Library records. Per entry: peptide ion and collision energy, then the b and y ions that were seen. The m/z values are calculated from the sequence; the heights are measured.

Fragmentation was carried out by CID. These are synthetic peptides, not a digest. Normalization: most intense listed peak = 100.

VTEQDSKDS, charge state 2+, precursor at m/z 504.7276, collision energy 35
201.123 18 b2
221.077 6 y2
340.148 4 y6²⁺
349.172 10 y3
394.693 6 b7²⁺
404.670 22 y7²⁺
436.204 16 y4
452.206 100 b8²⁺
455.193 22 y8²⁺
458.225 12 b4
551.231 20 y5
573.251 10 b5
660.284 8 b6
679.289 18 y6
788.378 16 b7
808.332 45 y7
903.405 10 b8
909.380 8 y8

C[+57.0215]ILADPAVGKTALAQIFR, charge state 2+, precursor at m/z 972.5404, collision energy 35
274.122 1 b2
322.187 1 y2
387.206 8 b3
435.271 2 y3
458.243 3 b4
513.276 2 b10²⁺
524.319 3 y9²⁺
563.330 4 y4
573.270 16 b5
599.318 2 b12²⁺
602.364 3 y11²⁺
634.367 11 y5
637.883 3 y12²⁺
670.323 5 b6
686.409 81 y13²⁺
741.360 4 b7
743.922 5 y14²⁺
747.451 8 y6
755.408 1 b15²⁺
779.441 7 y15²⁺
811.950 3 b16²⁺
818.488 9 y7
835.983 18 y16²⁺
840.428 14 b8
885.485 14 b17²⁺
897.450 3 b9
919.536 26 y8
1025.545 1 b10
1047.631 9 y9
1104.652 46 y10
1126.593 2 b11
1197.630 3 b12
1203.721 8 y11
1274.758 16 y12
1310.714 3 b13
1371.811 100 y13
1381.751 1 b14
1486.838 14 y14
1557.875 9 y15
1670.959 3 y16
1769.962 1 b17

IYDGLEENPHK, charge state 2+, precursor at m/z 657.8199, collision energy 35
277.155 14 b2
284.172 7 y2
381.224 20 y3
392.182 16 b3
433.722 1 y7²⁺
449.203 10 b4
462.233 17 y8²⁺
495.267 18 y4
519.746 66 y9²⁺
562.287 11 b5
584.767 2 b10²⁺
601.278 64 y10²⁺
624.310 34 y5
691.330 6 b6
753.353 82 y6
820.372 10 b7
866.437 15 y7
923.458 54 y8
934.415 12 b8
1031.468 1 b9
1038.485 100 y9
1168.527 17 b10
1201.548 7 y10

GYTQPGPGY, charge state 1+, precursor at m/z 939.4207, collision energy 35
336.155 12 y3
393.177 5 y4
490.230 100 y5
604.273 5 b6
618.288 4 y6
719.336 2 y7
758.347 4 b8

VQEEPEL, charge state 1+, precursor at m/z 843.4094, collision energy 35
357.177 8 b3
358.197 100 y3
486.219 69 b4
487.240 10 y4
583.272 4 b5
616.282 14 y5
712.315 31 b6
744.341 2 y6

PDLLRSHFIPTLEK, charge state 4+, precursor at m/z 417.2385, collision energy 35
294.174 77 y5²⁺
322.843 16 b8³⁺
360.538 81 b9³⁺
389.239 6 y3
410.227 17 b7²⁺
483.761 100 b8²⁺
490.287 4 y4
523.631 3 y13³⁺
540.303 63 b9²⁺
587.340 89 y5
588.830 30 b10²⁺
639.354 1 b11²⁺
695.896 1 b12²⁺

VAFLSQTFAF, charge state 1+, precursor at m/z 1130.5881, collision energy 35
431.265 3 b4
518.297 1 b5
613.298 4 y5
646.356 11 b6
700.330 9 y6
747.404 21 b7
813.414 5 y7
894.472 59 b8
960.483 9 y8
965.509 100 b9

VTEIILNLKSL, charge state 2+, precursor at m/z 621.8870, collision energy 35
201.123 8 b2
219.134 44 y2
330.166 10 b3
344.224 4 y6²⁺
347.229 22 y3
443.250 24 b4
457.308 7 y8²⁺
460.313 15 y4
512.824 8 b9²⁺
521.829 7 y9²⁺
556.334 80 b5
572.353 13 y10²⁺
574.356 49 y5
669.418 40 b6
687.440 51 y6
783.461 20 b7
800.524 39 y7
896.545 66 b8
913.608 14 y8
1024.640 100 b9
1042.651 19 y9
1111.672 24 b10
1143.698 4 y10

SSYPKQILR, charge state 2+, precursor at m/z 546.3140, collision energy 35
175.119 6 y1
288.203 3 y2
329.224 10 y5²⁺
338.135 1 b3
377.750 65 y6²⁺
401.287 10 y3
402.716 2 b7²⁺
459.282 65 y7²⁺
502.798 9 y8²⁺
529.346 29 y4
657.441 12 y5
691.341 2 b6
754.493 100 y6
804.425 2 b7
917.557 9 y7

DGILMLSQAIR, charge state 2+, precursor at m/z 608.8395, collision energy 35
175.119 10 y1
286.140 40 b3
288.203 44 y2
359.240 29 y3
399.224 28 b4
466.273 18 y8²⁺
487.299 37 y4
522.815 7 y9²⁺
530.264 47 b5
551.326 6 y10²⁺
574.331 95 y5
643.348 53 b6
687.415 99 y6
730.380 25 b7
818.455 100 y7
858.439 18 b8
929.476 57 b9
931.539 86 y8
1042.560 67 b10
1044.623 3 y9

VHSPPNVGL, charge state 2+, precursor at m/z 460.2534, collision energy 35
132.102 3 y1
189.123 47 y2
237.135 5 b2
288.192 21 y3
316.661 2 b6²⁺
324.167 5 b3
366.195 46 b7²⁺
394.706 100 b8²⁺
402.235 4 y4
421.219 2 b4
499.287 4 y5
518.272 2 b5
596.340 5 y6
632.315 33 b6
683.372 5 y7
731.383 100 b7
788.405 25 b8

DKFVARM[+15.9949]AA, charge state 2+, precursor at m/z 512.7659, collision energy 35
244.129 18 b2
245.637 3 b4²⁺
308.127 2 y3
391.198 29 b3
432.723 9 b7²⁺
455.252 57 y8²⁺
464.229 12 y4
468.242 27 b8²⁺
490.266 24 b4
535.266 42 y5
561.303 4 b5
634.334 76 y6
717.404 21 b6
781.403 100 y7